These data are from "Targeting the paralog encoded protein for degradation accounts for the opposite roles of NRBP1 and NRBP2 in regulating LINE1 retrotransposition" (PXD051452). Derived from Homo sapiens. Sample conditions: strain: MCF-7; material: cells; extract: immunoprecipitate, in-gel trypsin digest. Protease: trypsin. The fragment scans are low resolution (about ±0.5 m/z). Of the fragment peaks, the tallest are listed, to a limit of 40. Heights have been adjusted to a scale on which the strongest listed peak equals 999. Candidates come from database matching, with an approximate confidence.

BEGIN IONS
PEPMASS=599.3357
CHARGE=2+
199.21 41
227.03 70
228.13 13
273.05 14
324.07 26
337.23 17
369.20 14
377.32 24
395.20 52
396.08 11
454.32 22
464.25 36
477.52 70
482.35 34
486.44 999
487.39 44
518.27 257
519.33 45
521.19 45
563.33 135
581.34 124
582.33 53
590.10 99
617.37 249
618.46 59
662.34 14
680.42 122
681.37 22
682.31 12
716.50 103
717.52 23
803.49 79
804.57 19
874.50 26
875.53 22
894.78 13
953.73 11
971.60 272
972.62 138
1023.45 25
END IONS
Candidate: [Delta:H(2)C(2)]-EAPASVVPFVR - 85%
PTMs: an acetaldehyde adduct on the N-terminus | Calculated monoisotopic mass: 1196.6554 Da | Mass error: +1.2 ppm | Intensity explained: 92% | Bond coverage: 7 of 10 | From protein: Ubiquitin carboxyl-terminal hydrolase 39 (USP39, Q53GS9) | Species: Homo sapiens
Annotated peaks: a2 199.21, b2 227.03, b3 324.07, b4-H2O 377.32, b4 395.20, b4 iso1 396.08, a5 454.32, b5-H2O 464.25, b5 482.35, y9++ 486.44, y4 518.27, y4 iso1 519.33, b6-H2O 563.33, b6 581.34, b6 iso1 582.33, parent-H2O++ 590.10, y5 617.37, y5 iso1 618.46, b7-H2O 662.34, b7 680.42, b7 iso1 681.37, y6 716.50, y6 iso1 717.52, y7 803.49, y7 iso1 804.57, y8 874.50, y9 971.60, y9 iso1 972.62, b10 1023.45